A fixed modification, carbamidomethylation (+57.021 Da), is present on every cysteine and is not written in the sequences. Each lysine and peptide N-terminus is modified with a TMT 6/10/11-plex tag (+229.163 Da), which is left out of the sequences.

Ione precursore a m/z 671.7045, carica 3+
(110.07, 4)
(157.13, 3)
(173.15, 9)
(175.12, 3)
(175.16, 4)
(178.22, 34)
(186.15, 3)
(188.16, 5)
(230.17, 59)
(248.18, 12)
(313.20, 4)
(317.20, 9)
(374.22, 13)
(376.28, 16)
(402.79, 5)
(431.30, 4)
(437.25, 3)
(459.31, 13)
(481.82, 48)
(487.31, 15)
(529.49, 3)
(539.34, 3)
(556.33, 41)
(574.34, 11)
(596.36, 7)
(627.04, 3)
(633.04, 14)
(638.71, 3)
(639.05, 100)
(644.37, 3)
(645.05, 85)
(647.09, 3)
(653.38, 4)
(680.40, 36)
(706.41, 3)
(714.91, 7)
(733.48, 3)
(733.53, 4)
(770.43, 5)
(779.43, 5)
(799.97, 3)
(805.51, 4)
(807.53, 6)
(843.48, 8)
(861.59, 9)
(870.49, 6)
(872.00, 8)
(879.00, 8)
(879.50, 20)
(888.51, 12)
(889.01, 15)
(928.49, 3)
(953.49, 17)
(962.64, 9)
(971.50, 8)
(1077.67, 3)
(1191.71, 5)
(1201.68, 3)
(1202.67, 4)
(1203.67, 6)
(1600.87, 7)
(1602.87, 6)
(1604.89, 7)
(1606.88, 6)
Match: SGLS[Phospho]PANDTGAKK, 0.99
Mods: phosphorylation on S4
Mass error: +0.2 ppm
Protein match: Glycylpeptide N-tetradecanoyltransferase 1 (Nmt1, O70310)
Location: 44-56
Protein's organism: Mus musculus
Observed mass: 2012.092 Da
Residues the ladder does not order: P5-A6
Peak annotations:
m/z 230.17: whole tag
m/z 317.20: b1
m/z 374.22: b2
m/z 376.28: y1
m/z 402.79: y3++
m/z 431.30: y4++
m/z 459.31: a3
m/z 481.82: y5++
m/z 487.31: b3
m/z 539.34: y6++
m/z 556.33: b4-H3PO4
m/z 596.36: y7++
m/z 639.05: p-H3PO4+++
m/z 653.38: b5-H3PO4
m/z 680.40: y9++
m/z 714.91: y10-H3PO4++
m/z 733.53: y2
m/z 770.43: b12-H3PO4++
m/z 799.97: y12-H3PO4++
m/z 861.59: y4
m/z 953.49: b8-H3PO4
m/z 962.64: y5
m/z 1077.67: y6
m/z 1191.71: y7

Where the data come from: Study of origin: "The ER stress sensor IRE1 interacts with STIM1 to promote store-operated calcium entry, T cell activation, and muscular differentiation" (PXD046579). The sample originates from Mus musculus. The sample: strain: mouse embryonic fibroblasts; material: cells; medium: 25 mM glucose medium; extract: Fe-NTA phosphopeptide enrichment; mixed genotypes: IRE1 knockout and IRE1 knockout with IRE1-HA re-expression. Proteins were subjected to digestion with trypsin. MS instrument: Orbitrap Fusion Lumos | fragmentation: HCD.